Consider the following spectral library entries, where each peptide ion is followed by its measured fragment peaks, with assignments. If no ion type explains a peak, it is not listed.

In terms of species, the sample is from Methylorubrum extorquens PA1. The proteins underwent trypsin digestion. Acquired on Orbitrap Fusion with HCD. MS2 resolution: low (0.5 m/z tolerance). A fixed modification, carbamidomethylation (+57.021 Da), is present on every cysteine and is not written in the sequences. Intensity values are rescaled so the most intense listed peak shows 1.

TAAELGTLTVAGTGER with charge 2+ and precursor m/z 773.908
<peaks>
* 172.96(0.39) (b2+)
* 244.26(0.23) (b3+)
* 361.05(0.18) (y3+)
* 373.08(0.46) (b4+)
* 458.41(0.20) (a5+)
* 486.27(0.19) (b5+)
* 519.33(0.56) (y5+)
* 590.31(0.52) (y6+)
* 591.24(0.18) (y6+ isotope)
* 689.46(0.23) (y7+)
* 790.55(0.70) (y8+)
* 903.51(0.46) (y9+)
* 1004.66(0.25) (y10+)
* 1005.52(0.19) (y10+ isotope)
* 1043.66(0.16) (y11-H2O+)
* 1061.67(1.00) (y11+)
* 1062.75(0.35) (y11+ isotope)
* 1174.88(0.25) (y12+)
</peaks>
Probability correct: 0.99